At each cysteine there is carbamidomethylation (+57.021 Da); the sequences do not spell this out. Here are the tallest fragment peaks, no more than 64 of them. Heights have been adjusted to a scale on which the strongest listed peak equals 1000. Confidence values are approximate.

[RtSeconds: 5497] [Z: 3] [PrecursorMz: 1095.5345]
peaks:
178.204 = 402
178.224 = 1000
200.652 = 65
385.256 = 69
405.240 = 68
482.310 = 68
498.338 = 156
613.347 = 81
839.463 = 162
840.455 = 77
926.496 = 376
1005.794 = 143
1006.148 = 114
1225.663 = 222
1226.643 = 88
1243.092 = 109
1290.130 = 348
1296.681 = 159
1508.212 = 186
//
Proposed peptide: GVIPSSLFLQDDEDDDELAGK(+114.04)SPEDLPLR
Reliability: 90%
PTMs: a diglycine remnant of ubiquitin on K21
Monoisotopic mass: 3283.5732 Da
Precursor mass error: +2.6 ppm
Cleavages seen: 7 of 28
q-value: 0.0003
Observed mass: 3283.582 Da
Residues the ladder does not order: G1-I3, P4-L18, G20-K21, P23-D25, P27-R29
Ions assigned: 926.496: y_8 | 1225.663: y_10 | 1508.212: y_26^2 | 839.463: y_7 | 1296.681: y_11 | 498.338: y_4 | 385.256: y_3

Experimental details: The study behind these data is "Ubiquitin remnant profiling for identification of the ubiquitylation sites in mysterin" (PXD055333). The sample under study is from Homo sapiens. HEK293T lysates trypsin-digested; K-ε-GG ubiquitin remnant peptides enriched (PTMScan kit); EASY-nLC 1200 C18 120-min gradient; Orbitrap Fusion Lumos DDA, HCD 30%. Experimental condition: strain: HEK293T; material: cells; genotype: mysterin RING finger mutant (H4014N) overexpression; extract: K-ε-GG ubiquitin remnant peptide enrichment. For digestion, trypsin was used. The fragmentation method was HCD, and the measurements were made on Orbitrap Fusion Lumos.